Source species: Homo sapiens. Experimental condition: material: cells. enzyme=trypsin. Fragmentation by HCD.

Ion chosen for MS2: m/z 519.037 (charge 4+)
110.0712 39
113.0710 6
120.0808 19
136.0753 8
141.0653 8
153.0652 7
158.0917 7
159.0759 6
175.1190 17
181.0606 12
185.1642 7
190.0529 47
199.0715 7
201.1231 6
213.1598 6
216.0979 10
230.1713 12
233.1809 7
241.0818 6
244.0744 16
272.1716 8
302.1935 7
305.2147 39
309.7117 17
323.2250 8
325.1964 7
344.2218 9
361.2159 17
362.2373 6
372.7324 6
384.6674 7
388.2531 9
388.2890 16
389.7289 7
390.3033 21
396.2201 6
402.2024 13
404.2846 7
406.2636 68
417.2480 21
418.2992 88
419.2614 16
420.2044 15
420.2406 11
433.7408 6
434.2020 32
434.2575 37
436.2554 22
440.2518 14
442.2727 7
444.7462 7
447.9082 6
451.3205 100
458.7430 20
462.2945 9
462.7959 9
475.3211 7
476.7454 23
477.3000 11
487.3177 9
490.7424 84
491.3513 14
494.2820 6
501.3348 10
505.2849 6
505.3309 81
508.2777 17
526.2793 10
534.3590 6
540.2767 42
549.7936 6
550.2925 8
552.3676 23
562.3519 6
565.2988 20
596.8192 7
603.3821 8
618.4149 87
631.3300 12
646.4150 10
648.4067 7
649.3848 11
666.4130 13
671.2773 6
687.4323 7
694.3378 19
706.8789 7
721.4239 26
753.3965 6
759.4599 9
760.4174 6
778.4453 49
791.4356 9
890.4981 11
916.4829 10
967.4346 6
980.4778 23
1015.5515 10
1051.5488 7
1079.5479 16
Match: [+42.0106]-M[+15.9949]MGHRPVLVLSQNTK[+304.2071]
Posterior probability: 0.90
Could also be: [+42.0106]-MM[+15.9949]GHRPVLVLSQNTK[+304.2071] (prob. 0.10)
The doubt is over which residue is modified.
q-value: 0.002
Protein match: T-complex protein 1 subunit gamma (CCT3, P49368)
Location: 1-15
Taxon: Homo sapiens
Assigned peaks, taking the likeliest candidate:
y1: 451.3205
b8 2+: 490.7424
b1: 190.0529
b9 2+: 540.2767
cleaved tag: 305.2147
immonium H: 110.0712
b7 2+: 434.2020
y2: 552.3676
b8: 980.4778
b9: 1079.5479
y3: 666.4130
b11-H2O 2+: 631.3300
y3-NH3: 649.3848
b8-CH4SO: 916.4829
b9-CH4SO: 1015.5515
b10 2+: 596.8192
b6 2+: 384.6674
y3-NH3 2+: 325.1964
a9: 1051.5488
y3-H2O: 648.4067
y2-H2O: 534.3590
b5: 671.2773